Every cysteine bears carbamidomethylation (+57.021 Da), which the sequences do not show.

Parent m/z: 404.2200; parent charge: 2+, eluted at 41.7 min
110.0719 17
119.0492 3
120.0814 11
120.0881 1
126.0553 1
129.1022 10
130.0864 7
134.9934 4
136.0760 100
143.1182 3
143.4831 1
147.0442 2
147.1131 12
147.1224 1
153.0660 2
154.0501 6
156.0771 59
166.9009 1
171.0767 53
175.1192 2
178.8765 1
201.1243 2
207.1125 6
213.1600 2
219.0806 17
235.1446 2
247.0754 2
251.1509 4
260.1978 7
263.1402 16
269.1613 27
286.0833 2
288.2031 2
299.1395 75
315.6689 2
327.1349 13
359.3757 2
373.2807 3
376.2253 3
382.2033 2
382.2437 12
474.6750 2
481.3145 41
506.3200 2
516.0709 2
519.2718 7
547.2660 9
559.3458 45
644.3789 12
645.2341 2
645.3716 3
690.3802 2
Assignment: YYVLLH
Confidence: fairly confident
Modified residues: none; Molecular formula: C41H58N8O9; Calculated mass: 806.4327 Da; Backbone bonds with an ion: 5 of 5; Source protein: Trafficking protein particle complex subunit 8 (TRAPPC8, Q9Y2L5); Position in protein: 192-197; Protein's organism: Homo sapiens; Neutral mass: 806.425 Da; Order not shown by the fragments: none
Fragment annotation: 156.0771 y1 | 269.1613 y2 | 382.2437 y3 | 481.3145 y4 | 644.3789 y5 | 327.1349 b2 | 251.1509 y2-H2O | 299.1395 a2 | 213.1600 internal-VL | 235.1446 internal-YV-CO | 263.1402 internal-YV | 376.2253 internal-YVL | 110.0719 Imm-H | 136.0760 Imm-Y

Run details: The sample under study is from Homo sapiens. Which fragmentation method? HCD.